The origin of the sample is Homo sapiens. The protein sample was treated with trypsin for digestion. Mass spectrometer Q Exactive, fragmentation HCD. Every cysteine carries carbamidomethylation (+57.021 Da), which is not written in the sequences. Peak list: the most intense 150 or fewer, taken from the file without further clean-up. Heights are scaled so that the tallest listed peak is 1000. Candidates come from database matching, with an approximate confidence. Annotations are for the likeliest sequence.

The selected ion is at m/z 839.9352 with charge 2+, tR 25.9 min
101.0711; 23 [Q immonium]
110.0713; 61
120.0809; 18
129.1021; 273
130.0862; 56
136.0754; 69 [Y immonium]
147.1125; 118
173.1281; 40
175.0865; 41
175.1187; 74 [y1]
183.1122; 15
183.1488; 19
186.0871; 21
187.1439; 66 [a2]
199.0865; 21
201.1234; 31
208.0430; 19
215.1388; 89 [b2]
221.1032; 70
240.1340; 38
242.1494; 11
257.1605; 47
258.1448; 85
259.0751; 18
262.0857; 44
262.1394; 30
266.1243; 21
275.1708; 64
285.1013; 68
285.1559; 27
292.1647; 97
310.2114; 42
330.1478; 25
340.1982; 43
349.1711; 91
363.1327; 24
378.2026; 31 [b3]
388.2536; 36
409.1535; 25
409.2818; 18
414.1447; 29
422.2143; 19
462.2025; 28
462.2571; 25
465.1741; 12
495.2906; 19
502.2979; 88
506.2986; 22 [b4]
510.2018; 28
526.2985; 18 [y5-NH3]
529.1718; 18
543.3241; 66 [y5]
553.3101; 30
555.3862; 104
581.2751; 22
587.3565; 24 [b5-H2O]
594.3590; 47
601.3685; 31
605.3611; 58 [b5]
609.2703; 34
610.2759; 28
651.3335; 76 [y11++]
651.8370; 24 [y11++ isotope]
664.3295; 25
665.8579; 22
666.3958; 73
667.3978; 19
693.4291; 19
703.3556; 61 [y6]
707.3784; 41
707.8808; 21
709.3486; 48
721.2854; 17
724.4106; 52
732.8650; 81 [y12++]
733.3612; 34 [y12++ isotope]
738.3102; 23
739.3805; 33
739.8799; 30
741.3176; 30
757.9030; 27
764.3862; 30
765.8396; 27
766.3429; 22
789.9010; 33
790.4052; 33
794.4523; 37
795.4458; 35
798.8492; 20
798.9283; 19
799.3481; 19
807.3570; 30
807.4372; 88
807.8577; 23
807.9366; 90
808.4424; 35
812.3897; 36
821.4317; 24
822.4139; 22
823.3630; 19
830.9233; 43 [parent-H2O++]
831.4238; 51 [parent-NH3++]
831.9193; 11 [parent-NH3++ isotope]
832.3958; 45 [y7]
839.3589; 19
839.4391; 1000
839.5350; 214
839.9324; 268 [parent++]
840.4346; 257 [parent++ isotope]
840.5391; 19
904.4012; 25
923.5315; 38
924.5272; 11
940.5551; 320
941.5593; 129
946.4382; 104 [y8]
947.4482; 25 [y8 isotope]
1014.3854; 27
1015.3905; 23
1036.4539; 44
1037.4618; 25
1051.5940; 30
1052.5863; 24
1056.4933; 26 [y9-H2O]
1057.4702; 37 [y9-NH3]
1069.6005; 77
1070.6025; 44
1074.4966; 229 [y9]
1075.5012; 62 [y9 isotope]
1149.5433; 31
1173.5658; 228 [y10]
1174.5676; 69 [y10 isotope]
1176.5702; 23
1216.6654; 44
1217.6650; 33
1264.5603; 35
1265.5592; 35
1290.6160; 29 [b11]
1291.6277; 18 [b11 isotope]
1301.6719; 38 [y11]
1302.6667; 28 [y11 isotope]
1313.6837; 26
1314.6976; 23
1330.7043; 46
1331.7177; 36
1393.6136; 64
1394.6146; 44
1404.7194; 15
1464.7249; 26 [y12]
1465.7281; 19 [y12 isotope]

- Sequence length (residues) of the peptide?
  14 residues.

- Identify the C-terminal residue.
  Arginine, symbol R.

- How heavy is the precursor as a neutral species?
  First m/z − 1.00728, then × 2: 1677.856 Da.

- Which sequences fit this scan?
  TLYKVQNECPGITR (0.99)
Another precursor seems to contribute: VTM(+15.99)NFEPNKVNIQK/2 at m/z 839.44, with 147.1125 is y1, 201.1234 is b2, 275.1708 is y2, 388.2536 is y3, 462.2025 is b4, 502.2979 is y4, 601.3685 is y5, 609.2703 is b5, 738.3102 is b6, 940.5551 is y8, 1069.6005 is y9, 1176.5702 is b10, 1216.6654 is y10, 1330.7043 is y11